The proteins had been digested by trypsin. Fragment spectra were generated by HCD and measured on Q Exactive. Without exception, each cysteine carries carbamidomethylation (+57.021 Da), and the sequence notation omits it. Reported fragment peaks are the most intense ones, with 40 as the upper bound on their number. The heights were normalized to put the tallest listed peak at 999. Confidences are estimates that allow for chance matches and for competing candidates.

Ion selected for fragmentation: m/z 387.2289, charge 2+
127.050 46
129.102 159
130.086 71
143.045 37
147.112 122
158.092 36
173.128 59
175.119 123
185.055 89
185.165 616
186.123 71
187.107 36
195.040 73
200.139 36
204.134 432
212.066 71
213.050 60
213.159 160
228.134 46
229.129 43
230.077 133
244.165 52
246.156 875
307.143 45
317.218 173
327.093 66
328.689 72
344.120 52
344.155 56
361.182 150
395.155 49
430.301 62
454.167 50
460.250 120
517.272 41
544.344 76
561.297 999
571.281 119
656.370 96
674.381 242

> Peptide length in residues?
7 residues long.

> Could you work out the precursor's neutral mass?
Mass (neutral) 772.443 Da, computed as (m/z − 1.00728) × 2.

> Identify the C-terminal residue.
R, that is, arginine.

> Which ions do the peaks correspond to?
- y1-17, 158.09
- y1, 175.12
- a2, 185.17
- b2, 213.16
- y2-17, 229.13
- y2, 246.16
- y6-18^2, 328.69
- y3-17, 344.16
- y3, 361.18
- y4, 460.25
- y5, 561.30
- y6-18, 656.37
- y6, 674.38

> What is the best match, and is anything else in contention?
  VLTVDAR - very strong, 99%

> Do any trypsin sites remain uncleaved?
No missed sites.

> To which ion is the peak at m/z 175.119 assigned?
You are looking at y1 at m/z 175.119, which corresponds to the last residue (R), charge 1+.

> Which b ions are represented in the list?
b2.